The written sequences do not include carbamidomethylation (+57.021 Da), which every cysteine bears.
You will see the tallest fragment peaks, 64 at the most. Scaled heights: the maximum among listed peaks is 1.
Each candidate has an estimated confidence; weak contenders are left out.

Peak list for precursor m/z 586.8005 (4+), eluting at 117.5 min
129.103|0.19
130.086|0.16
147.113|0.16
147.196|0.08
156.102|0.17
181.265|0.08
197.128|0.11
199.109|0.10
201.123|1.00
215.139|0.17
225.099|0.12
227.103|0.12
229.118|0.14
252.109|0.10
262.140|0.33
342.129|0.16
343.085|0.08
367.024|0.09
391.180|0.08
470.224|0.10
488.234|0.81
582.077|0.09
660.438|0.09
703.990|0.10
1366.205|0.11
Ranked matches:
  DILSHTIGINHNDELALPEDK (confidence 90%)
Modifications: none; Chemical formula: C101H162N28O36; Share of listed intensity explained: 81%; Bond coverage: 5 of 20; Protein: S-ribosylhomocysteine lyase (luxS, B4EUW0); Position in protein: 145-165; Taxon: Proteus mirabilis; Precursor neutral mass: 2343.173 Da
Matched peaks:
m/z 129.103: y1-H2O
m/z 130.086: y1-NH3
m/z 147.113: y1
m/z 197.128: internal TI-H2O
m/z 199.109: internal PE-CO
m/z 201.123: a2
m/z 215.139: internal TI
m/z 225.099: internal SH
m/z 227.103: internal PE
m/z 229.118: b2
m/z 252.109: internal NH
m/z 262.140: y2
m/z 342.129: internal PED
m/z 391.180: y3
m/z 470.224: y4-H2O
m/z 488.234: y4

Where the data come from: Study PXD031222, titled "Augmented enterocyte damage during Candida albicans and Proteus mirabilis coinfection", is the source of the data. The study covers Candida albicans and Proteus mirabilis HI4320. The sample: strain: HI4320; medium: KBM cell culture medium; treatment: none (unconditioned medium); time: 5 h. Digestion: trypsin. The experiment used Q Exactive HF as its mass spectrometer.